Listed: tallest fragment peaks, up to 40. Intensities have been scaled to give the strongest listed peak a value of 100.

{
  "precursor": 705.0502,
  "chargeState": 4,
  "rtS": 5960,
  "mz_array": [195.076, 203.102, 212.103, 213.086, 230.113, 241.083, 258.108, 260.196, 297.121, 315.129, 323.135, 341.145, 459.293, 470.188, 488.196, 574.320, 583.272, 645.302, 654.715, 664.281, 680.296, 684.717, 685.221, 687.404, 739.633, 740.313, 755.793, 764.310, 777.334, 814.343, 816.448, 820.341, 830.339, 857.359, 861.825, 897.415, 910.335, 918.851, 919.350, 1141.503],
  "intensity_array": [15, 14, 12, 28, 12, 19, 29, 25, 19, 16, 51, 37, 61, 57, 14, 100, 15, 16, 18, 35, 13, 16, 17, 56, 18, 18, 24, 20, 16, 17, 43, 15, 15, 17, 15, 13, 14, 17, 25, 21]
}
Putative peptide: ETQELAKDEDMAEPDNM[+15.9949]EIDAQIK and a calcium ion in place of two protons (+37.947 Da), position not fixed by the fragments (long shot)
What each peak is: 203.10 (a_2), 212.10 (int(TQ-H2O)), 213.09 (b_2-H2O), 230.11 (int(TQ)), 258.11 (int(QE)), 260.20 (y_2), 315.13 (int(DAQ)), 341.15 (b_3-H2O), 459.29 (y_4), 470.19 (b_4-H2O), 488.20 (b_4), 574.32 (y_5), 583.27 (b_5-H2O), 664.28 (y_11^2), 687.40 (y_6), 739.63 (y_19^3), 764.31 (y_13^2), 777.33 (y_20^3), 816.45 (y_7), 820.34 (y_21^3), 861.83 (b_15-H2O^2), 918.85 (b_16-H2O^2), 919.35 (b_16-NH3^2), 1141.50 (b_10-H2O)

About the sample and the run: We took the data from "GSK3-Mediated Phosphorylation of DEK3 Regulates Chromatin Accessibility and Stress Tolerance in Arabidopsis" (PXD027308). Biological source: Arabidopsis thaliana. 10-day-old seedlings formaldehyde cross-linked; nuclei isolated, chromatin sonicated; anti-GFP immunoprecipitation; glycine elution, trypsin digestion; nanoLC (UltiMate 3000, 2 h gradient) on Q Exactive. The sample: material: seedling nuclei; time: 10 days old; genotype: DEK3 T313D-GFP (phospho-mimic); treatment: GFP immunoprecipitation; extract: anti-GFP pull-down of cross-linked nuclear extract. The proteins underwent trypsin digestion. Spectra were acquired by HCD fragmentation; the instrument was Q Exactive.